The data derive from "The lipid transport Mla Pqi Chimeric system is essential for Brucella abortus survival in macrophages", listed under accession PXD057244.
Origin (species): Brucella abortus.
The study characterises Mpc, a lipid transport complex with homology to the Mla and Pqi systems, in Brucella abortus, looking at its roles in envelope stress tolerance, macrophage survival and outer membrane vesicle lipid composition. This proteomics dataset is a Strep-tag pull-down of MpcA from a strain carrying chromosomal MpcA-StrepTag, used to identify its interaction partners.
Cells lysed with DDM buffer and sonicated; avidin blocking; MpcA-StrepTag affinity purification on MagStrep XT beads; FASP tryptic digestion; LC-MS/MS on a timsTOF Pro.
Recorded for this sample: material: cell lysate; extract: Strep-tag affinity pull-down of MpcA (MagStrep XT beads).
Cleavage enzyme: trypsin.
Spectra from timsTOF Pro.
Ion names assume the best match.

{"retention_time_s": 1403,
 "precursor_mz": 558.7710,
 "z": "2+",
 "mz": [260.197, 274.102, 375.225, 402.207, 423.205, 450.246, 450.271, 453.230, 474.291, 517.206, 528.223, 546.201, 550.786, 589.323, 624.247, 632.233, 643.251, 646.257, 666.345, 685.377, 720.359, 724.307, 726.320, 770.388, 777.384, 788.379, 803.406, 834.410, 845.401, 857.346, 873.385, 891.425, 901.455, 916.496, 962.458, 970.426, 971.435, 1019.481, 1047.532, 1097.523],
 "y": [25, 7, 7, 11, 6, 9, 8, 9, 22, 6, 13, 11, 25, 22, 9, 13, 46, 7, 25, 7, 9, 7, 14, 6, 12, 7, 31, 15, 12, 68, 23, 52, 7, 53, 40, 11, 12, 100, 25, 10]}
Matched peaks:
| m/z | ion |
|---|---|
| 260.197 | y2 |
| 375.225 | y3 |
| 474.291 | y4 |
| 589.323 | y5 |
| 720.359 | y6 |
| 777.384 | y7 |
| 834.410 | y8 |
| 891.425 | y9 |
| 962.458 | y10 |
| 1019.481 | y11 |
| 528.223 | b7 |
| 643.251 | b8 |
| 857.346 | b10 |
| 970.426 | b11 |
| 724.307 | b9-18 |
| 971.435 | b11 isotope |
First choice: PGAGGGMDVDLK
Est. probability: 0.99
Chemical formula: C46H77N13O17S
Mass error: -0.6 ppm
Intensity explained: 58%
Bonds covered: 11 of 11
Protein: Lipoprotein (BruAb1_1291, Q57CK6)
Location: 88-99